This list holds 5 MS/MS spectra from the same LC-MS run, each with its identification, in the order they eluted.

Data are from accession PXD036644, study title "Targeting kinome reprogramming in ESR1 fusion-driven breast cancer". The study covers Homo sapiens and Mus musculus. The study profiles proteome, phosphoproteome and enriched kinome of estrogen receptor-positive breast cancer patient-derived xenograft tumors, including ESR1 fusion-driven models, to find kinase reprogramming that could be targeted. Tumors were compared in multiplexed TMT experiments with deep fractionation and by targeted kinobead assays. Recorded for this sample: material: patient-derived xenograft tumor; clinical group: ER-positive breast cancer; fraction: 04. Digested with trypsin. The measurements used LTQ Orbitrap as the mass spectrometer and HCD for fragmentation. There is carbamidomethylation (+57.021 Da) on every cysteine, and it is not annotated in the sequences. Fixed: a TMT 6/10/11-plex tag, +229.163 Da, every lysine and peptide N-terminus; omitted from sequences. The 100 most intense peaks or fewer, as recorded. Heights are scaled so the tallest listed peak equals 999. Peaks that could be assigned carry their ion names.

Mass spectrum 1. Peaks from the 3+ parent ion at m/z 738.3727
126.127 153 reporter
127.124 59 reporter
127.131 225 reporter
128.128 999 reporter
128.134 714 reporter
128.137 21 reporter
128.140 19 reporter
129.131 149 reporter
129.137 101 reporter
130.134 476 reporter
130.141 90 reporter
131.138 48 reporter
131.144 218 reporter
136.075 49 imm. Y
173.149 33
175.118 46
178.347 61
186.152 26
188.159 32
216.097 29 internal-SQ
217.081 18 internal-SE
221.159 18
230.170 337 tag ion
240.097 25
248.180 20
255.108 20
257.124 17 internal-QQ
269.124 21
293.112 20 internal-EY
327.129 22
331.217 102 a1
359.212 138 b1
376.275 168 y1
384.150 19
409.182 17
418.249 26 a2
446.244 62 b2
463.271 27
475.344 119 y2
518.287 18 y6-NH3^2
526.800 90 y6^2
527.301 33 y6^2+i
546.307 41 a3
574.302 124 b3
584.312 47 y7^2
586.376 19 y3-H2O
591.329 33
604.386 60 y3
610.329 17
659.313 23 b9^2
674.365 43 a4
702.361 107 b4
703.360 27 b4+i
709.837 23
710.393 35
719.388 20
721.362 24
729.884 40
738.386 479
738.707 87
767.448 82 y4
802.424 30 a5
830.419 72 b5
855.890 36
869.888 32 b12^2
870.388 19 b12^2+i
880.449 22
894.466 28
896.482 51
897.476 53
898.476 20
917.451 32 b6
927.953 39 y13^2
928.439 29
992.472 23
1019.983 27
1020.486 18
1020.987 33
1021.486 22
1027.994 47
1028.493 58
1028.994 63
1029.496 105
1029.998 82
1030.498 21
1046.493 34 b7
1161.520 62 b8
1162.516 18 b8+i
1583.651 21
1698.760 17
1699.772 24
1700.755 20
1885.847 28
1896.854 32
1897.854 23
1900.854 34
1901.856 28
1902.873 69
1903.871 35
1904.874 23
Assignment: ESQQQSEDREYEVK (confidence 99%)
Monoisotopic mass: 2212.1013 Da
Precursor mass error: -2.3 ppm
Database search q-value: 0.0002
Order not shown by the fragments: none

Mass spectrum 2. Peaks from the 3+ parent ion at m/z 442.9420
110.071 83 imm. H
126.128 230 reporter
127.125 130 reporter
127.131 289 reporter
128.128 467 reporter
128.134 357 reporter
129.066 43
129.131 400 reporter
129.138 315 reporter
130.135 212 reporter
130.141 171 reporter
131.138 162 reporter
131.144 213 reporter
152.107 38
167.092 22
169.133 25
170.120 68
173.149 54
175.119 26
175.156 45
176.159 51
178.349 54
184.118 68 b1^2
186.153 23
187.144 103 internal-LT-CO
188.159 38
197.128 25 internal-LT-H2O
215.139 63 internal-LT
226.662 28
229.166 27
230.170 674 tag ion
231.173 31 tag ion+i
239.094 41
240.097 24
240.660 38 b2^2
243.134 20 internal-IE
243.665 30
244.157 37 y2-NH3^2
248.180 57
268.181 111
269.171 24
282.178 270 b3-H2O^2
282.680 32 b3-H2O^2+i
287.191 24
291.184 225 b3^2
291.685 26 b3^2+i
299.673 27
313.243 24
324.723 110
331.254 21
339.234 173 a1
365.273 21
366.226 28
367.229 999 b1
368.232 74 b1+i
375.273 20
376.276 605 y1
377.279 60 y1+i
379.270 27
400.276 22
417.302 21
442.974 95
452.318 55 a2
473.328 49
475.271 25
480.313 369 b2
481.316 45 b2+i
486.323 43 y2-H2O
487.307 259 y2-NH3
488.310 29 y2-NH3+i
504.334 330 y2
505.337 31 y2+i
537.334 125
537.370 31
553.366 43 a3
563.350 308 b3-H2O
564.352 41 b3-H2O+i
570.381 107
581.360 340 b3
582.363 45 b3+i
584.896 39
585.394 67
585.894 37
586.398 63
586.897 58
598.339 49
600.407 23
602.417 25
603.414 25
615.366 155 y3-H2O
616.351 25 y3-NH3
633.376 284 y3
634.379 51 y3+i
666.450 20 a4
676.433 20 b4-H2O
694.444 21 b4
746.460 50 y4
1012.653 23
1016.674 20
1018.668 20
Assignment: HLTIEQK (confidence 99%)
Monoisotopic mass: 1325.8073 Da
Precursor mass error: -2.3 ppm
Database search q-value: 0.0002
Order not shown by the fragments: none

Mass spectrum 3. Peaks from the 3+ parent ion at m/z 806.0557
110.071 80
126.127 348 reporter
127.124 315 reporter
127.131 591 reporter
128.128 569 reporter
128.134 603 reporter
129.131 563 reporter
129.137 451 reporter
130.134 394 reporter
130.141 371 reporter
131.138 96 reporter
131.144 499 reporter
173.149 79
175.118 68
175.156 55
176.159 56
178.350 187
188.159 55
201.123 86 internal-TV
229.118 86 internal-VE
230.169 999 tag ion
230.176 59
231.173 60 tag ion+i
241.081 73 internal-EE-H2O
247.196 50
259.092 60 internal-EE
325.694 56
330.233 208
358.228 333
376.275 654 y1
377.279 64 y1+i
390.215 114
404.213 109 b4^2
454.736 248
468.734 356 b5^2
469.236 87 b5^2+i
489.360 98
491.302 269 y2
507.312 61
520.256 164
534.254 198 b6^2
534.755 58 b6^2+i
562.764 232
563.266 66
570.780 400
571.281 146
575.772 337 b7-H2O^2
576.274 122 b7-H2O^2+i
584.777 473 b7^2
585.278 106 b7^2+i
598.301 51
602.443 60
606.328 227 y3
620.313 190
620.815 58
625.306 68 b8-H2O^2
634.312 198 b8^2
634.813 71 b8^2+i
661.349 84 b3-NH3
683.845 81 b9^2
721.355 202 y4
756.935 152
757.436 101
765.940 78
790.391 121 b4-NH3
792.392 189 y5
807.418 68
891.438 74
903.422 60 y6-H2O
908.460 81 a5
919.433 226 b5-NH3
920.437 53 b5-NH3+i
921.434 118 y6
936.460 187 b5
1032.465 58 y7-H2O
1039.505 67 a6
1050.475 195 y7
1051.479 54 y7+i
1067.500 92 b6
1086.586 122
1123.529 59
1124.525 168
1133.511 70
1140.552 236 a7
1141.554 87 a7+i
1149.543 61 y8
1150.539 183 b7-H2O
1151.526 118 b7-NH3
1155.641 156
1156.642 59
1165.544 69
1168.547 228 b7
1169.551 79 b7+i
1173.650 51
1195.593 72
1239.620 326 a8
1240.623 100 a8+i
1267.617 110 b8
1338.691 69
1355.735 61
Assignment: YREEEMTVVEEADDDK (confidence 99%)
Monoisotopic mass: 2415.1517 Da
Precursor mass error: -2.7 ppm
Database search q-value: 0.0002
Order not shown by the fragments: Y1-E4

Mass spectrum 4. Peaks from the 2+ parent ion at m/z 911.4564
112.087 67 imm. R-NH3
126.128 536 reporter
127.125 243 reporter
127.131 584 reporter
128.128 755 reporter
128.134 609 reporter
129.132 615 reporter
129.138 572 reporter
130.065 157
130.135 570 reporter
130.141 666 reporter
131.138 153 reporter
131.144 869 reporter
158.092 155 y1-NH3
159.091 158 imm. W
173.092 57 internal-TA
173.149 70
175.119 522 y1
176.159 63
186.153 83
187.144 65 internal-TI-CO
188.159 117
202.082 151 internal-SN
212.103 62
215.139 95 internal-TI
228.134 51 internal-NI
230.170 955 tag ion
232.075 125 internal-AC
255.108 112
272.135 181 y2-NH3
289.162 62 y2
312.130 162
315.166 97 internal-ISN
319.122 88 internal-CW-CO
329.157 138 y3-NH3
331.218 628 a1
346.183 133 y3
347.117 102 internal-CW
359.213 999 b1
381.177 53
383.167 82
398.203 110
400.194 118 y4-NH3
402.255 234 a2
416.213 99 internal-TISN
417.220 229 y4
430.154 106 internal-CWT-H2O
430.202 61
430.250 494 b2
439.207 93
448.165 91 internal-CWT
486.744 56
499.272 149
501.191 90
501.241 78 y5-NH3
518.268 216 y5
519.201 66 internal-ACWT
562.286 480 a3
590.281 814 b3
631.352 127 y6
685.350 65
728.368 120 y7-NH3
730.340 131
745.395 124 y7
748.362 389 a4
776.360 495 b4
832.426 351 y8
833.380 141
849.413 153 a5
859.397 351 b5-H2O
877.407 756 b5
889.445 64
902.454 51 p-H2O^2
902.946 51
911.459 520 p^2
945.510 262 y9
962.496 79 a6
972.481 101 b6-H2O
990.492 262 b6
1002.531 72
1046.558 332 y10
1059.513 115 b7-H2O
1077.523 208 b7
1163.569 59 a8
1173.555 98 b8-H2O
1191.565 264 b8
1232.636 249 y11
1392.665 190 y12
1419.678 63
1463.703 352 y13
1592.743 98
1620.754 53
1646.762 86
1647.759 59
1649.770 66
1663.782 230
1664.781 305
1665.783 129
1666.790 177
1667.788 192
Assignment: EACWTISNITAGNR (confidence 99%)
Monoisotopic mass: 1820.9042 Da
Precursor mass error: -3.3 ppm
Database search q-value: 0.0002
Order not shown by the fragments: none

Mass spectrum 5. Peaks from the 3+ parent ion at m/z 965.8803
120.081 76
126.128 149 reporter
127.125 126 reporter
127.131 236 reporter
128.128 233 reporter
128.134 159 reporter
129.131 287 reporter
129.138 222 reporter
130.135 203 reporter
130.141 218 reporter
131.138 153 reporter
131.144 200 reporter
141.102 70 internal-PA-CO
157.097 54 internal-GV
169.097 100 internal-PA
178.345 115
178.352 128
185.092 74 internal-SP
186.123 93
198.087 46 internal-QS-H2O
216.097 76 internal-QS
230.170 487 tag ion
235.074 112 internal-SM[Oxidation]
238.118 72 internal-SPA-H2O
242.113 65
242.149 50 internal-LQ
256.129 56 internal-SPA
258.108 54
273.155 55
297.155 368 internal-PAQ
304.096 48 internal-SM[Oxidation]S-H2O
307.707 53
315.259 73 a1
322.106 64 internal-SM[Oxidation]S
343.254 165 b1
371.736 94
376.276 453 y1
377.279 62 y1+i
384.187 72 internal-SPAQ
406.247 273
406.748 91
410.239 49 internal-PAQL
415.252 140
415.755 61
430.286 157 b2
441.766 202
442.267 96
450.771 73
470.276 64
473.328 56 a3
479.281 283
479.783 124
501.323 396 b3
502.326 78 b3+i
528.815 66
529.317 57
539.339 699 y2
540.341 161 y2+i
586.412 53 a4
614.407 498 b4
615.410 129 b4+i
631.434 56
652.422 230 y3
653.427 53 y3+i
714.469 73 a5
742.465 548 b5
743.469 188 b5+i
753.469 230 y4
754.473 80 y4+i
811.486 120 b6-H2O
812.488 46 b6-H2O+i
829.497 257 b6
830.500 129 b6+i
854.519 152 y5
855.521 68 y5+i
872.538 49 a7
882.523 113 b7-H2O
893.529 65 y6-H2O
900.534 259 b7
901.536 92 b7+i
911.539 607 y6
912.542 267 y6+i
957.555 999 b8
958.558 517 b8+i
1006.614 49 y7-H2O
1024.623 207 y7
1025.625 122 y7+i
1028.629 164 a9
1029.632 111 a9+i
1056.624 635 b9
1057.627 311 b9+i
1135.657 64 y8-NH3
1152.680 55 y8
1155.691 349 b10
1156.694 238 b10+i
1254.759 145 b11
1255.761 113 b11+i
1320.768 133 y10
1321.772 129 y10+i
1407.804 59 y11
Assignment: ISALQSAGVVVSM[Oxidation]SPAQLGTTIYK (confidence 99%)
Monoisotopic mass: 2894.6193 Da
Precursor mass error: -0.1 ppm
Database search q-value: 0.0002
Order not shown by the fragments: S12-M13, P15-A16